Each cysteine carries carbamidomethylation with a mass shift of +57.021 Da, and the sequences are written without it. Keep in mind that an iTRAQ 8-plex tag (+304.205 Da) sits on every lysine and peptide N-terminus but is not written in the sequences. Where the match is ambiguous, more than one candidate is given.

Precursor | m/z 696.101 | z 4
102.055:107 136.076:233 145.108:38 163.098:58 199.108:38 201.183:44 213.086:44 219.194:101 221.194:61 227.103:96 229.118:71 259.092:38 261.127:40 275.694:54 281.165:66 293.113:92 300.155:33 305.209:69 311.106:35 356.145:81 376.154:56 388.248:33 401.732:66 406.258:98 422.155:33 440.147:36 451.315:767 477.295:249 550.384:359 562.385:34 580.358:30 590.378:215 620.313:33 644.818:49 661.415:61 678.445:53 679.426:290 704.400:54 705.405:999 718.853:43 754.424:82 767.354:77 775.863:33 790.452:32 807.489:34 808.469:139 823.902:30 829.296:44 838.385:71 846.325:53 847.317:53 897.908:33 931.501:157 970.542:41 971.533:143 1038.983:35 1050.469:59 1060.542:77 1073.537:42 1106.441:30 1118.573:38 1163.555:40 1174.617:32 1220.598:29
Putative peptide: TALDPEENNFDLM[+15.9949]YEQ[+0.9840]VK (confidence 95%)
Elemental formula: C108[13C]14H189N27[15N]2O42S
Calculated monoisotopic mass: 2780.3676 Da
Intensity explained: 76%
From protein: Phosphoribulokinase (Prk, B5Y5F0)
Residues whose order the peaks leave open: P5-E6, N8-L12
Peak annotations:
* 102.06 = imm. E
* 136.08 = imm. Y
* 199.11 = internal-PE-CO
* 213.09 = internal-DP
* 227.10 = internal-PE
* 229.12 = internal-LD
* 259.09 = internal-EE
* 261.13 = internal-LM[+15.9949]
* 275.69 = y2++
* 293.11 = internal-YE
* 300.16 = internal-ALD
* 305.21 = whole tag
* 311.11 = internal-M[+15.9949]Y
* 356.15 = internal-PEE
* 376.15 = internal-DLM[+15.9949]
* 406.26 = b1
* 422.16 = internal-YEQ[+0.9840]
* 440.15 = internal-M[+15.9949]YE
* 451.32 = y1
* 477.30 = b2
* 550.38 = y2
* 562.39 = a3
* 590.38 = b3
* 661.42 = y3-H2O
* 679.43 = y3
* 705.41 = b4
* 790.45 = y4-H2O
* 808.47 = y4
* 931.50 = b6
* 971.53 = y5
* 1038.98 = y14++
* 1060.54 = b7
* 1118.57 = y6

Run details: The sample was prepared from Phaeodactylum tricornutum. Sample details: material: cells. Protein digestion was performed with trypsin. Acquisition instrument: LTQ Orbitrap Velos.